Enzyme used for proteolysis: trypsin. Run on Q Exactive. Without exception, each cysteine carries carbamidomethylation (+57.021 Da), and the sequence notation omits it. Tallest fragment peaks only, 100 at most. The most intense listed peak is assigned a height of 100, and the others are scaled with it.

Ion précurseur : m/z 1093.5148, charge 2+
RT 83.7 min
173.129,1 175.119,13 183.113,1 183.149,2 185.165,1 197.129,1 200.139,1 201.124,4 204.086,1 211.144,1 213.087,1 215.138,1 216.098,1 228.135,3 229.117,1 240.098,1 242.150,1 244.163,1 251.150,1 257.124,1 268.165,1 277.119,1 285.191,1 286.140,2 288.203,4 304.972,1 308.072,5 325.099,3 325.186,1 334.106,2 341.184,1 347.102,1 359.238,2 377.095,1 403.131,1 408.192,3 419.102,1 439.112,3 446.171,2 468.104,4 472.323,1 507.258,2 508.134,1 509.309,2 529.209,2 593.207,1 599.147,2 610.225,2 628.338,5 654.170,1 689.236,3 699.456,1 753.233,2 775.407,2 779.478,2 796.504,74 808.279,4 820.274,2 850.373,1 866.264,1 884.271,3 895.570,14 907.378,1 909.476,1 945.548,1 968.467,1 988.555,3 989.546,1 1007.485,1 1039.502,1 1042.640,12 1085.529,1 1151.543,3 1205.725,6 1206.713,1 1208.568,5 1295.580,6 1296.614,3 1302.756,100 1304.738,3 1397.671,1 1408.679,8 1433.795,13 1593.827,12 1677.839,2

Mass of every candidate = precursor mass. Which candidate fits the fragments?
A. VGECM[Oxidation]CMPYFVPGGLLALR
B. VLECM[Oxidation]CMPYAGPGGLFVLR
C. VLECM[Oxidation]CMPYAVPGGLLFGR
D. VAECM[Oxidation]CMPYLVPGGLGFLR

Result: A, VGECM[Oxidation]CMPYFVPGGLLALR. Number of matched b and y ions: 16 for A, 2 for B, 1 for C and 2 for D.

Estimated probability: 99%
Identified fragments:
- y1, 175.119
- internal VP, 197.129
- internal GGL, 228.135
- b3, 286.140
- y2, 288.203
- internal CM[Oxidation], 308.072
- internal PGGL, 325.186
- internal GEC, 347.102
- y3, 359.238
- internal PYF, 408.192
- internal M[Oxidation]CM, 439.112
- b4, 446.171
- internal CM[Oxidation]C, 468.104
- y4, 472.323
- internal PYFV, 507.258
- internal PGGLLA, 509.309
- b5-CH4SO, 529.209
- b5, 593.207
- internal CM[Oxidation]CM, 599.147
- b6-CH4SO, 689.236
- y7, 699.456
- b6, 753.233
- y8-NH3, 779.478
- y8, 796.504
- b7-CH4SO, 820.274
- b7-H2O, 866.264
- b7, 884.271
- y9, 895.570
- y10, 1042.640
- y12, 1302.756
- y13, 1433.795
- y14, 1593.827